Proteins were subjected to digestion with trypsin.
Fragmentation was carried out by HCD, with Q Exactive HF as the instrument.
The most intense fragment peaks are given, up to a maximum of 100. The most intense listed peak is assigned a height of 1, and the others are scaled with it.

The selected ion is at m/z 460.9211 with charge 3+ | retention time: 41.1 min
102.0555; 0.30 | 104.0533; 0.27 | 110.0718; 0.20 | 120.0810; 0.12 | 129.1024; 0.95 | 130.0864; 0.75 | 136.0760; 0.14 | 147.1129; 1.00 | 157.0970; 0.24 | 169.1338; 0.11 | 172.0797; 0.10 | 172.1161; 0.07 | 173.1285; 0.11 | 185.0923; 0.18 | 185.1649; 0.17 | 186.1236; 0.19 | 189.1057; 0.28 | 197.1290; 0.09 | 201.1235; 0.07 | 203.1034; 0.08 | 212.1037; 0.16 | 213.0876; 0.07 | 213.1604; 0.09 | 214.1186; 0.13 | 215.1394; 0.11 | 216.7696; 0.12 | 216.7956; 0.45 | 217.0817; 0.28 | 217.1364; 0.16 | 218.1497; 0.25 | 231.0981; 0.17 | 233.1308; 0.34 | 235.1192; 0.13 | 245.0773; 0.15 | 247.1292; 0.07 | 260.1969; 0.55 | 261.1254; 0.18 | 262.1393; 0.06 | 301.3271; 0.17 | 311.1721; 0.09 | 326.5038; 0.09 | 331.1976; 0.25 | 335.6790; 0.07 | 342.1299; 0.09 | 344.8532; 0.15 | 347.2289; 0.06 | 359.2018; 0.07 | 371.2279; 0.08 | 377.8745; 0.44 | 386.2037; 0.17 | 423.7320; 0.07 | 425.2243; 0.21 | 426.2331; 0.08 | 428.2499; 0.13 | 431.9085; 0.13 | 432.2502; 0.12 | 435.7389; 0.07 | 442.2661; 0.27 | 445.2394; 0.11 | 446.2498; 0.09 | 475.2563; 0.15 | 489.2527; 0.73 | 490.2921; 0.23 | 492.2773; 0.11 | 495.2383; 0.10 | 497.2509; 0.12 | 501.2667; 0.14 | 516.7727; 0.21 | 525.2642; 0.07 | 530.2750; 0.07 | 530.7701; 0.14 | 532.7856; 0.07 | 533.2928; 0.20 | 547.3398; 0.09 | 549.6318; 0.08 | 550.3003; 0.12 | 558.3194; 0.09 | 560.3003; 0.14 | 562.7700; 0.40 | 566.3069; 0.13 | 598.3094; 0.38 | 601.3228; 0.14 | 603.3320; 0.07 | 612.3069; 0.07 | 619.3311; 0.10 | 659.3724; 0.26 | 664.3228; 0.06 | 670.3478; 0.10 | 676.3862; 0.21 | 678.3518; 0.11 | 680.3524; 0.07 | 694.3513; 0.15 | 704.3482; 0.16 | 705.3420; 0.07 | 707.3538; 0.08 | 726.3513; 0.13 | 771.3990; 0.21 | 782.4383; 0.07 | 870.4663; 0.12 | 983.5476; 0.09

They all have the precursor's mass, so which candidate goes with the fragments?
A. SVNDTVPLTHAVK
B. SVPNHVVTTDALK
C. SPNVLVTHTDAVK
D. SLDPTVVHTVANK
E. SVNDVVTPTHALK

The answer is C, SPNVLVTHTDAVK. The number of matched b and y ions is 1 for A, 4 for B, 13 for C, 3 for D and 2 for E.

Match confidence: confident
Ion assignments:
ion	m/z
imm H	110.0718
y1-H2O	129.1024
y1-NH3	130.0864
y1	147.1129
a2	157.0970
b2	185.0923
internal PNV	311.1721
y6²⁺	335.6790
y7²⁺	386.2037
y12³⁺	431.9085
y4	432.2502
y8²⁺	435.7389
b9²⁺	475.2563
y9²⁺	492.2773
y5	533.2928
y6	670.3478
y7	771.3990
y8	870.4663
y9	983.5476